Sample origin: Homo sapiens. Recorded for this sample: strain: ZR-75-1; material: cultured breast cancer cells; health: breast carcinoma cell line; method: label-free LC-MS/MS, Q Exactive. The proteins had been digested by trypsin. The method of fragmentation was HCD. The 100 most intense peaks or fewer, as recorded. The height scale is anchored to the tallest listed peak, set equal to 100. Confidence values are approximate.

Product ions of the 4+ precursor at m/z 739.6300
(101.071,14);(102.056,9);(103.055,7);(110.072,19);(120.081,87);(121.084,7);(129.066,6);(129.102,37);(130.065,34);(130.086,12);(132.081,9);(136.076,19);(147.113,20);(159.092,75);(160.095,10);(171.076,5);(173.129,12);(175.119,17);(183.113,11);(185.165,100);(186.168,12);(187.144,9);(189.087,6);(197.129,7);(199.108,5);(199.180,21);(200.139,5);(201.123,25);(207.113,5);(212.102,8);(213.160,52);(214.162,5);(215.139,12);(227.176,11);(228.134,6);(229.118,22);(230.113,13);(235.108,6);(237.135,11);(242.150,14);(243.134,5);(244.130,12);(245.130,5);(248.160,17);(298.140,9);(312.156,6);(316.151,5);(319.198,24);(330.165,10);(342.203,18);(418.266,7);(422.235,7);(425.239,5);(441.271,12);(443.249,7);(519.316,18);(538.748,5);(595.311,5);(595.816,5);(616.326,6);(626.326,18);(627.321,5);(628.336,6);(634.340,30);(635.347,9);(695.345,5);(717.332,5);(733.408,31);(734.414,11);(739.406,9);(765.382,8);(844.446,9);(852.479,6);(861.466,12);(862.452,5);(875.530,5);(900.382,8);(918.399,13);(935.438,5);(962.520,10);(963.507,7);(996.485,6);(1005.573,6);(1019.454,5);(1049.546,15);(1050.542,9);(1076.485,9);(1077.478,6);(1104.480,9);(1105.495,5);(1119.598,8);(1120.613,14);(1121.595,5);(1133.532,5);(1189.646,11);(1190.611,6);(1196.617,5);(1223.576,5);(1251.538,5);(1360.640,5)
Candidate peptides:
1) VILDLTPNYRGENSWFSTQVDTVATK with an M+1 precursor	strong, 90%
Modified residues: none; Chemical formula: C132H204N34O43; Calculated monoisotopic mass: 2953.4822 Da; Intensity explained: 70%; Cleavages seen: 13 of 25; Order taken from the database: V1-I2, L3-D4, L5-W15
Peak assignments: Imm-Q at 101.071; Imm-E at 102.056; Imm-F at 120.081; Imm-F isotope at 121.084; y1-H2O+ at 129.102; y1-NH3+ at 130.086; Imm-Y at 136.076; y1+ at 147.113; Imm-W at 159.092; Imm-W isotope at 160.095; internal ST-H2O at 171.076; a2+ at 185.165; a2+ isotope at 186.168; internal LT-CO at 187.144; internal ST at 189.087; internal LT-H2O at 197.129; internal TP at 199.108; internal IL-CO at 199.180; internal QV-CO at 200.139; y4-NH3++ at 201.123; internal FS-CO at 207.113; internal PN at 212.102; b2+ at 213.160; b2+ isotope at 214.162; internal LT at 215.139; internal IL at 227.176; internal QV at 228.134; internal LD at 229.118; internal TQ at 230.113; internal FS at 235.108; y2+ at 248.160; internal VDT-H2O at 298.140; internal DLT-H2O at 312.156; internal VDT at 316.151; y3+ at 319.198; internal DLT at 330.165; internal ILD at 342.203; y4+ at 418.266; y8-H2O++ at 422.235; b4+ at 441.271; internal LDLT at 443.249; y5+ at 519.316; y6-H2O+ at 616.326; y6+ at 634.340; y6+ isotope at 635.347; internal PNYRGE at 717.332; y7+ at 733.408; y7+ isotope at 734.414; y8-NH3+ at 844.446; y8+ at 861.466; y9+ at 962.520; y10+ at 1049.546; y10+ isotope at 1050.542; y11+ at 1196.617